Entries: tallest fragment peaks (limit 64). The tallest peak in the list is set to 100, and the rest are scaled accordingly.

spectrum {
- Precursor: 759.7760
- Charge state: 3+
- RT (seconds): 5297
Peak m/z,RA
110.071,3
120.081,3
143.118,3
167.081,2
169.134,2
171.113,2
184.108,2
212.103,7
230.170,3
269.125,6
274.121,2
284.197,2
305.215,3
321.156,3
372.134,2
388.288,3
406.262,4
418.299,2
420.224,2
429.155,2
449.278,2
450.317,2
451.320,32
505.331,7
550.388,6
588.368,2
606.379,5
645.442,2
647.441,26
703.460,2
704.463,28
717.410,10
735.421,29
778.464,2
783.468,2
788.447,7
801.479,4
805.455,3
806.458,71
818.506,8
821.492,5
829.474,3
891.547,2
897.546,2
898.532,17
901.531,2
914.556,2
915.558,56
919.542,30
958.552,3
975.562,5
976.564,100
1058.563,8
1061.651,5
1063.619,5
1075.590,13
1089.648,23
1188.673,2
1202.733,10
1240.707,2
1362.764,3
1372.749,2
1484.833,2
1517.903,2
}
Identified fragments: 451.32 y1; 550.39 y2; 647.44 y3; 704.46 y4; 818.51 y5; 915.56 y6; 1075.59 y7; 1188.67 y8; 406.26 b1; 505.33 b2; 606.38 b3; 735.42 b4; 806.46 b5; 919.54 b6; 976.56 b7; 1089.65 b8; 1202.73 b9; 1362.76 b10; 801.48 y5-NH3; 898.53 y6-NH3; 1058.56 y7-NH3; 588.37 b3-H2O; 717.41 b4-H2O; 788.45 b5-H2O; 901.53 b6-H2O; 958.55 b7-H2O; 778.46 a5; 891.55 a6; 1061.65 a8; 143.12 internal-LG-CO; 171.11 internal-LG; 184.11 internal-PN-CO; 212.10 internal-PN; 269.13 internal-PNG; 274.12 internal-LC(+57.02); 284.20 internal-LGI; 372.13 internal-C(+57.02)PN; 429.16 internal-C(+57.02)PNG; 305.22 whole tag
Putative IDs:
1) (+304.21)-TVTEALGILC(+57.02)PNGPVK(+304.21) - 99%
Chemical formula: C89[13C]14H175N21[15N]4O29S
Calculated monoisotopic mass: 2276.3059 Da
Error: +0.1 ppm
Cleavages seen: 15 of 15
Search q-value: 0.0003
Source protein: Beta-galactosidase (Glb1, A6I3N5)
Position in protein: 385-400
Protein's organism: Rattus norvegicus
Measured neutral mass: 2276.306 Da

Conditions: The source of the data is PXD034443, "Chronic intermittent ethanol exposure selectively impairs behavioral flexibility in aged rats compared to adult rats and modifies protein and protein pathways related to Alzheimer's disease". Sample from Rattus norvegicus. The protein sample was treated with trypsin for digestion. Which instrument? Q Exactive HF.